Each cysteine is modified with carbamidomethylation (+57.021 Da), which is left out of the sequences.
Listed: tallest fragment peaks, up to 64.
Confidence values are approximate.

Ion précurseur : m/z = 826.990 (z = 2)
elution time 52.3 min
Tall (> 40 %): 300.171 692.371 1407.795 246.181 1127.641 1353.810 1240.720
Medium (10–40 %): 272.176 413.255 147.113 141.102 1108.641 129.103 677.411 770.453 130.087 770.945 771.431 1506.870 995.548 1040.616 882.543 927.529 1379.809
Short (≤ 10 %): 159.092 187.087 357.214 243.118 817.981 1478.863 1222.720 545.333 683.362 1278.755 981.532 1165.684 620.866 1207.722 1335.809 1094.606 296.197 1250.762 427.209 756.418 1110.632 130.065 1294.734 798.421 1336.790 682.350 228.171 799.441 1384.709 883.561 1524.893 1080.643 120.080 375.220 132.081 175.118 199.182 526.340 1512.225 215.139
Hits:
1. LWLLSLRPEGLEVK: 99%
Explained intensity: 74% | Backbone bonds with an ion: 12 of 13 | Neutral mass: 1651.965 Da | Order not shown by the fragments: P8-E9
Ions assigned:
- 147.113: y1
- 246.181: y2
- 375.220: y3
- 545.333: y5
- 771.431: y7
- 927.529: y8
- 1040.616: y9
- 1127.641: y10
- 1240.720: y11
- 620.866: y11^2+
- 1353.810: y12
- 677.411: y12^2+
- 770.453: y13^2+
- 300.171: b2
- 413.255: b3
- 526.340: b4
- 882.543: b7
- 1108.641: b9
- 1165.684: b10
- 1278.755: b11
- 1407.795: b12
- 1506.870: b13
- 129.103: y1-H2O
- 130.087: y1-NH3
- 228.171: y2-H2O
- 357.214: y3-H2O
- 1110.632: y10-NH3
- 1222.720: y11-H2O
- 1335.809: y12-H2O
- 1336.790: y12-NH3
- 272.176: a2
- 1250.762: a11
- 1379.809: a12
- 817.981: precursor-H2O^2+
- 159.092: imm W

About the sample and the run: Sample conditions: run type: standard. Fragmentation | HCD. Sample: chemically synthesised peptides.